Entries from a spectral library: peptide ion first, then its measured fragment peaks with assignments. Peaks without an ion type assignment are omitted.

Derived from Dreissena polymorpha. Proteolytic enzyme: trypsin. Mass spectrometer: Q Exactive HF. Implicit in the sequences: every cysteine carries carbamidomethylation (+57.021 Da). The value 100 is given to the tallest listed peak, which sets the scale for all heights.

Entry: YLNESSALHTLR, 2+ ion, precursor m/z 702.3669
102.0552 Th / 4 [immonium E],
110.0716 Th / 19 [immonium H],
136.0756 Th / 100 [immonium Y],
158.0920 Th / 3 [y1-NH3],
175.1188 Th / 26 [y1],
216.0975 Th / 11 [int. NE-CO],
226.0818 Th / 7 [int. NE-H2O],
228.1338 Th / 8 [int. LN],
239.1134 Th / 2 [int. HT],
244.0933 Th / 13 [int. NE],
249.1594 Th / 71 [a2],
277.1539 Th / 22 [b2],
288.2025 Th / 4 [y2],
331.1250 Th / 2 [int. NES],
389.2499 Th / 17 [y3],
391.1953 Th / 9 [b3],
442.7503 Th / 3 [y8++],
498.2642 Th / 3 [y9-H2O++],
507.2762 Th / 2 [y9++],
526.3115 Th / 19 [y4],
555.7819 Th / 3 [y10-NH3++],
564.2896 Th / 8 [y10++],
620.8419 Th / 3 [y11++],
639.3928 Th / 14 [y5],
710.4330 Th / 17 [y6],
797.4643 Th / 33 [y7],
884.4952 Th / 54 [y8],
996.5175 Th / 2 [y9-NH3],
1013.5375 Th / 30 [y9],
1109.5641 Th / 4 [y10-H2O],
1110.5488 Th / 11 [y10-NH3],
1127.5786 Th / 67 [y10],
1240.6608 Th / 3 [y11]
Estimated probability: 0.99

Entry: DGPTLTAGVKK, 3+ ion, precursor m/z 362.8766
84.0813 Th / 46 [immonium K-NH3],
86.0969 Th / 54 [immonium L/I],
88.0399 Th / 31 [a1],
129.1022 Th / 100 [y1-H2O],
130.0866 Th / 16 [y1-NH3],
145.0607 Th / 32 [a2],
147.1127 Th / 25 [y1],
173.0560 Th / 16 [b2],
216.1516 Th / 7 [y4++],
230.1134 Th / 7 [int. TAG],
251.6715 Th / 3 [y5++],
257.1962 Th / 7 [y2-H2O],
258.1808 Th / 3 [y2-NH3],
275.2078 Th / 23 [y2],
293.1875 Th / 3 [y6-H2O++],
302.1939 Th / 8 [y6++],
305.5270 Th / 12 [y9+++],
329.1814 Th / 6 [int. TAGV],
353.1456 Th / 3 [b4-H2O],
374.2735 Th / 3 [y3],
400.2543 Th / 10 [y8-H2O++],
409.2598 Th / 3 [y8++],
413.2388 Th / 2 [int. PTLT],
431.2973 Th / 28 [y4],
502.3336 Th / 24 [y5],
603.3816 Th / 45 [y6],
716.4640 Th / 11 [y7],
817.5047 Th / 8 [y8]
Estimated probability: 0.99

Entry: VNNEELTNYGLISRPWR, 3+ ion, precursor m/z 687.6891
159.0919 Th / 15 [immonium W],
173.1284 Th / 26 [int. IS-CO],
175.1189 Th / 78 [y1],
186.1226 Th / 13 [a2],
197.0923 Th / 23 [b2-NH3],
197.1279 Th / 24 [int. LT-H2O],
201.1228 Th / 20 [int. IS],
214.1183 Th / 42 [b2],
215.1389 Th / 35 [int. LT],
216.0975 Th / 20 [int. TN],
225.1225 Th / 7 [int. EL-H2O],
226.0821 Th / 8 [int. NE-H2O],
229.0935 Th / 14 [int. NN],
243.1336 Th / 15 [int. EL],
244.0927 Th / 32 [int. NE],
259.0927 Th / 20 [int. EE],
311.1349 Th / 9 [b3-NH3],
373.1333 Th / 8 [int. NEE],
458.2510 Th / 35 [y3],
492.7912 Th / 8 [y8++],
574.3201 Th / 17 [y9++],
631.3450 Th / 30 [y10++],
681.8662 Th / 86 [y11++],
684.3521 Th / 25 [y5-NH3],
738.4100 Th / 100 [y12++],
793.9229 Th / 20 [y13-H2O++],
794.4236 Th / 23 [y13-NH3++],
797.4419 Th / 19 [y6-NH3],
802.9329 Th / 85 [y13++],
858.4433 Th / 17 [y14-H2O++],
867.4430 Th / 34 [y14++],
915.9615 Th / 23 [y15-NH3++],
924.4725 Th / 69 [y15++],
967.5491 Th / 27 [y8-NH3],
972.9918 Th / 7 [y16-NH3++],
981.4931 Th / 27 [y16++],
1130.6086 Th / 17 [y9-NH3],
1147.6238 Th / 8 [y9]
Estimated probability: 0.99

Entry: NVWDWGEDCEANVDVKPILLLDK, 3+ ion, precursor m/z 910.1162
214.1186 Th / 60 [b2],
262.1397 Th / 32 [y2],
324.2282 Th / 11 [int. PIL],
375.2226 Th / 32 [y3],
400.1970 Th / 10 [b3],
488.1803 Th / 10 [int. DWGE],
488.3072 Th / 22 [y4],
515.2280 Th / 9 [b4],
811.5299 Th / 100 [y7],
939.6245 Th / 30 [y8],
1014.5200 Th / 9 [y18++],
1038.6881 Th / 25 [y9],
1153.7170 Th / 38 [y10],
1252.7865 Th / 21 [y11],
1366.8191 Th / 25 [y12]
Estimated probability: 0.99